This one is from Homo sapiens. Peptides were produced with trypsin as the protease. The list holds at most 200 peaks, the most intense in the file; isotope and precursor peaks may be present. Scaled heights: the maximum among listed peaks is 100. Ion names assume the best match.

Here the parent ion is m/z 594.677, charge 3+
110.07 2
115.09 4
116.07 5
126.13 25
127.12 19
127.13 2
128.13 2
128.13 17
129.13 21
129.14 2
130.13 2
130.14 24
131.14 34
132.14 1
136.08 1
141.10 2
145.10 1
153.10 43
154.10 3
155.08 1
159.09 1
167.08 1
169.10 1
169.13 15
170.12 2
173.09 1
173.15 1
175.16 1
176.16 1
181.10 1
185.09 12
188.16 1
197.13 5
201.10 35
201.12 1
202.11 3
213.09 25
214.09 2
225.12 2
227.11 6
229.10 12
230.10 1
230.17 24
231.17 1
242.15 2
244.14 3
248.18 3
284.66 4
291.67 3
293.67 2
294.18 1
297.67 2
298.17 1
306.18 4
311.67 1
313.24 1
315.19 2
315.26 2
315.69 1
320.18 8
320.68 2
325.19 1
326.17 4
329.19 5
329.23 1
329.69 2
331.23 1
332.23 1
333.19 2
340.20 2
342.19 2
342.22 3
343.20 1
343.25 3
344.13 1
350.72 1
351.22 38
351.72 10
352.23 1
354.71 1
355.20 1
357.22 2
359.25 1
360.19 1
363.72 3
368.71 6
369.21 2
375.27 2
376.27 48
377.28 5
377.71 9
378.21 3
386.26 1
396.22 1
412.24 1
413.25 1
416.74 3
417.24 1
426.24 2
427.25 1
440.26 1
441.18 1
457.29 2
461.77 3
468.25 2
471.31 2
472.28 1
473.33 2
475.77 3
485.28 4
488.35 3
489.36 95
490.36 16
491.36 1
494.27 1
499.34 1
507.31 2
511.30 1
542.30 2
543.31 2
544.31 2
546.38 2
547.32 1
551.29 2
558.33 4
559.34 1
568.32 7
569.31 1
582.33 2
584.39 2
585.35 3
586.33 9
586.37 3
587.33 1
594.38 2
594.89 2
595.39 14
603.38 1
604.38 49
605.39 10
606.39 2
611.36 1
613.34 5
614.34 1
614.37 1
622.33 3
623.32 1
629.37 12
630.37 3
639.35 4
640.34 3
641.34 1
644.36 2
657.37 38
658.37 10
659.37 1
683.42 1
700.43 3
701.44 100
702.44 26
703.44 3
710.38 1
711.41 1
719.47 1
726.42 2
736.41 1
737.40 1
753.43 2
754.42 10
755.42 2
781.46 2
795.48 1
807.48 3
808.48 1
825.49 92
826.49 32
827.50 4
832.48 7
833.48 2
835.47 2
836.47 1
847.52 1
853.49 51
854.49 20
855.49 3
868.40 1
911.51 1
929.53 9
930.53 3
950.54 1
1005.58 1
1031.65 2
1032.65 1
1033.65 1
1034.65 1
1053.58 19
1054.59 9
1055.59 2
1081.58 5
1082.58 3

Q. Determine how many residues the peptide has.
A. 14 residues.

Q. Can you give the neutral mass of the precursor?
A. Take the m/z, subtract 1.00728, multiply what remains by 3, and you get 1781.009 Da.

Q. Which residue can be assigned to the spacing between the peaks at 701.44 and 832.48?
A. Here the gap is 131.04, a match for methionine (M) with its residue mass of 131.04.

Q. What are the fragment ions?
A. {"376.27": "y1 +K[+229.1629]", "489.36": "y2 +L", "604.38": "y3 +D", "701.44": "y4 +P", "351.22": "y4++", "832.48": "y5 +M", "416.74": "y5++", "929.53": "y6 +P", "244.14": "b2 +SR", "357.22": "b3 +L", "485.28": "b4 +Q", "586.33": "b5 +T", "293.67": "b5++", "657.37": "b6 +A", "329.19": "b6++", "754.42": "b7 +P", "377.71": "b7++", "853.49": "b8 +V", "950.54": "b9 +P", "475.77": "b9++", "1081.58": "b10 +M", "359.25": "y1-NH3", "586.37": "y3-H2O", "294.18": "y3-NH3++", "683.42": "y4-H2O", "342.22": "y4-H2O++", "911.51": "y6-H2O", "227.11": "b2-NH3", "340.20": "b3-NH3", "468.25": "b4-NH3", "568.32": "b5-H2O", "569.31": "b5-NH3", "284.66": "b5-H2O++", "639.35": "b6-H2O", "640.34": "b6-NH3", "320.18": "b6-H2O++", "736.41": "b7-H2O", "368.71": "b7-H2O++", "835.47": "b8-H2O", "329.23": "a3", "457.29": "a4", "558.33": "a5", "629.37": "a6", "726.42": "a7", "825.49": "a8", "1053.58": "a10", "141.10": "internal AP-CO", "145.10": "internal TA-CO", "155.08": "internal TA-H2O", "169.10": "internal AP", "169.13": "internal PV-CO", "173.09": "internal TA", "185.09": "internal PD-CO", "197.13": "internal PV", "201.10": "internal PM-CO", "213.09": "internal PD", "229.10": "internal PM", "242.15": "internal LQ", "325.19": "internal LQT-H2O", "326.17": "internal PDL", "343.20": "internal LQT", "344.13": "internal MPD", "441.18": "internal PMPD", "230.17": "whole tag", "126.13": "tag reporter", "127.12": "tag reporter", "127.13": "tag reporter", "128.13": "tag reporter", "128.13": "tag reporter", "129.13": "tag reporter", "129.14": "tag reporter", "130.13": "tag reporter", "130.14": "tag reporter", "131.14": "tag reporter", "132.14": "tag reporter iso1", "202.11": "internal PM-CO iso1", "214.09": "internal PD iso1", "230.10": "internal PM iso1", "231.17": "whole tag iso1", "320.68": "b6-H2O++ iso1", "329.69": "b6++ iso1", "351.72": "y4++ iso1", "352.23": "y4++ iso2", "369.21": "b7-H2O++ iso1", "377.28": "y1 iso1", "378.21": "b7++ iso1", "417.24": "y5++ iso1", "490.36": "y2 iso1", "491.36": "y2 iso2", "559.34": "a5 iso1", "587.33": "b5 iso1", "605.39": "y3 iso1", "606.39": "y3 iso2", "630.37": "a6 iso1", "641.34": "b6-NH3 iso1", "658.37": "b6 iso1", "659.37": "b6 iso2", "702.44": "y4 iso1", "703.44": "y4 iso2", "755.42": "b7 iso1", "826.49": "a8 iso1", "827.50": "a8 iso2", "833.48": "y5 iso1", "836.47": "b8-H2O iso1", "854.49": "b8 iso1", "855.49": "b8 iso2", "930.53": "y6 iso1", "1054.59": "a10 iso1", "1055.59": "a10 iso2", "1082.58": "b10 iso1"}

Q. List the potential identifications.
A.
1) SRLQTAPVPMPDLK[+229.1629] [0.99]

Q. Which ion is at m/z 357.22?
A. m/z 357.22 is identified as b3, representing the first 3 residues (SRL), charge 1+.

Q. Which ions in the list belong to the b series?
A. b2, b3, b4, b5, b6, b7, b8, b9 and b10.

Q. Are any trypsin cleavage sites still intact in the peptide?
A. 1, namely after R2.

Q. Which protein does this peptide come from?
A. Microtubule-associated protein tau (MAPT, P10636), residues 558 to 571.